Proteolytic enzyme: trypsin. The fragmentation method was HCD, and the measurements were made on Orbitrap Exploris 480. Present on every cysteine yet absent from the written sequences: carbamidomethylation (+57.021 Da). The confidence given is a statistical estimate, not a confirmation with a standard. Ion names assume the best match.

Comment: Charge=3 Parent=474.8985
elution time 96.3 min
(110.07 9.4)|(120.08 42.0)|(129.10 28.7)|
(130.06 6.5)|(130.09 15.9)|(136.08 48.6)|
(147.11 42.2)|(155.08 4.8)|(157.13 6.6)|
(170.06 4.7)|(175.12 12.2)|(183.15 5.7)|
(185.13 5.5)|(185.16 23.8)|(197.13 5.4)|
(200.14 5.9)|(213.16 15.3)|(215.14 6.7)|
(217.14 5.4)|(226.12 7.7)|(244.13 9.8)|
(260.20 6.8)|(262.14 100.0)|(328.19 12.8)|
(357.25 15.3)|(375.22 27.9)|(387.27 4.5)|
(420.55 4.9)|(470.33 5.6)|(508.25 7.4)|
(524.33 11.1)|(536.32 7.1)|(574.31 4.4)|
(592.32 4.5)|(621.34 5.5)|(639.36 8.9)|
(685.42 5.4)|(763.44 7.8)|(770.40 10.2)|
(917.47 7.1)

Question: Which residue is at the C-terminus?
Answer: R, that is, arginine.

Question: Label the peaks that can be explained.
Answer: [(175.12, "y1"), (387.27, "y3"), (524.33, "y4"), (639.36, "y5"), (770.40, "y6"), (917.47, "y7"), (420.55, "y11^3"), (110.07, "imm. H"), (120.08, "imm. F"), (136.08, "imm. Y")]

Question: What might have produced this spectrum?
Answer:
1) YPGSTFMDHVLR - 0.99